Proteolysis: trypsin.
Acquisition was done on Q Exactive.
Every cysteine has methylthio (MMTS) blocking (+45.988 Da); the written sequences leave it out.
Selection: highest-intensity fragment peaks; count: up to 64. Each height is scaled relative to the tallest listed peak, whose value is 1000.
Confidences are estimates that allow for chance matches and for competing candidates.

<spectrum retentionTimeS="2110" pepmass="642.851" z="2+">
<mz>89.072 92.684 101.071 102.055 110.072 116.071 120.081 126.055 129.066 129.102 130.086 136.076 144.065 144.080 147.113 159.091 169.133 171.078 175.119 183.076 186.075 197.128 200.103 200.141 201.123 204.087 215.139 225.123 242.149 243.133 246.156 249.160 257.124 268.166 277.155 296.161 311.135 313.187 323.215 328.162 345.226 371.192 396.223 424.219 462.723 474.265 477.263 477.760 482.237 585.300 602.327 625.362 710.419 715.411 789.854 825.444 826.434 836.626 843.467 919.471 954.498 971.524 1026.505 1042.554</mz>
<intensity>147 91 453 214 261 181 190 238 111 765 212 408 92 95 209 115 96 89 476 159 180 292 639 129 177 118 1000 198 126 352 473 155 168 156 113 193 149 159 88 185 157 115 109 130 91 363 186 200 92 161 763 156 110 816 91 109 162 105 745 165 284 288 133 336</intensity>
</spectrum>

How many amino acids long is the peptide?
11 residues.

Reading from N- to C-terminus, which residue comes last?
Arginine (R).

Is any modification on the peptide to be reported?
No modification to report.

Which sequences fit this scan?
{"ELAQQIQEVAR": 0.99}

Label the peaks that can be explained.
101.071 is Imm-Q, 102.055 is a1, 175.119 is y1, 200.103 is internal AQ, 215.139 is a2, 225.123 is b2-H2O, 242.149 is internal QI, 243.133 is b2, 246.156 is y2, 257.124 is internal QQ, 296.161 is b3-H2O, 313.187 is internal LAQ, 328.162 is internal AQQ, 345.226 is y3, 371.192 is internal IQE, 424.219 is b4-H2O, 474.265 is y4, 477.263 is y8-H2O++, 477.760 is y8-NH3++, 585.300 is y5-NH3, 602.327 is y5, 715.411 is y6, 825.444 is y7-H2O, 826.434 is y7-NH3, 843.467 is y7, 954.498 is y8-NH3, 971.524 is y8, 1042.554 is y9

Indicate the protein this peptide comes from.
RNA helicase (LOC103510041, A0A3Q0IZ94), residues 284 to 294.

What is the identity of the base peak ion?
The annotation at m/z 215.139 is a2, which stands for the first 2 residues (EL), charge 1+, minus CO.

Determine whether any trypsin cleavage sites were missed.
Missed sites: 0.

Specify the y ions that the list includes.
y1, y2, y3, y4, y5, y6, y7, y8 and y9.